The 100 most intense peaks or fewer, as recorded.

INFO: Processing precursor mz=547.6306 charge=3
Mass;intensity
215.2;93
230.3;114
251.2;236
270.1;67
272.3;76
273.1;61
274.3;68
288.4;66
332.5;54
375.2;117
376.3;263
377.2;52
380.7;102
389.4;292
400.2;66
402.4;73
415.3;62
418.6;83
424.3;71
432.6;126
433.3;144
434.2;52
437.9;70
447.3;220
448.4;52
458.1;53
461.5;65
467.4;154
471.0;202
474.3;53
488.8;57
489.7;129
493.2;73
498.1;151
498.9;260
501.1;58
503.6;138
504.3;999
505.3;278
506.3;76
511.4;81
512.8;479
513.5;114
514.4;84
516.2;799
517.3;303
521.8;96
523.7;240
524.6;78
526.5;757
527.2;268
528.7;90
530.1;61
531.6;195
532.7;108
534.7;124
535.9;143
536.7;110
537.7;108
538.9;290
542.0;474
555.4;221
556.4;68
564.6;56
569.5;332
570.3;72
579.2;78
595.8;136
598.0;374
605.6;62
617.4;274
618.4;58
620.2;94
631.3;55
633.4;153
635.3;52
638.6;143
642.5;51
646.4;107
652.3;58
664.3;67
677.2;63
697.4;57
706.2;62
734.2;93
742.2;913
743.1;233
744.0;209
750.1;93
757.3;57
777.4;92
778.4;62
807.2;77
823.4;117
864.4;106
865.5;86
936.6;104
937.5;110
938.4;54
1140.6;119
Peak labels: {"376.3": "y(1) +K(tmt)", "447.3": "y(2) +A", "504.3": "y(3) +G", "617.4": "y(4) +L", "1140.6": "y(8)", "501.1": "b(2) +(tmt)-RD", "251.2": "b(2) 2+", "512.8": "b(6) 2+", "569.5": "b(7) 2+ +L", "598.0": "b(8) 2+ +G", "633.4": "b(9) 2+ +A", "631.3": "b(3)-NH3", "389.4": "y(5) 2+ or b(4) 2+", "432.6": "y(6) 2+ or b(5) 2+", "777.4": "b(4) or y(5)", "864.4": "b(5) or y(6)", "542.0": "precursor-H2O 3+", "377.2": "y(1) M+1", "448.4": "y(2) M+1", "505.3": "y(3) M+1", "618.4": "y(4) M+1"}
Proposed peptide: (tmt)-RDFESC(cam)LGAK(tmt)
ID confidence: very strong
Alternative assignments: nothing close
PTMs: a TMT 6/10/11-plex tag on the N-terminus, carbamidomethylation on C6 and a TMT 6/10/11-plex tag on K10 | Elemental formula: C65[13C]8H119N17[15N]2O21S | Theoretical neutral mass: 1639.8758 Da | Precursor error: -3.5 ppm | Matched intensity: 33% | Bonds covered: 5 of 9 | Protein: Aconitase 1 (Aco1, A0A8I5ZLC2) | Residues: 387-396 | Taxon: Rattus norvegicus | Observed mass: 1639.870 Da

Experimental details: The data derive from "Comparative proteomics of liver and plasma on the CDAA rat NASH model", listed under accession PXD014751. Taxon: Rattus norvegicus. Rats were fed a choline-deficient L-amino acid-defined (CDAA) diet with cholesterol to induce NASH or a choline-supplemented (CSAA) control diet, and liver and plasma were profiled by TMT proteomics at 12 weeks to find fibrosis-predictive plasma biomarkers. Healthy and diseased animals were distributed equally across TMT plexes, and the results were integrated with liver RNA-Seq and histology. The peptides result from digestion with trypsin. Tandem mass spectra were obtained on Orbitrap Fusion Lumos by means of CID fragmentation. The fragment scans are low resolution (about ±0.5 m/z).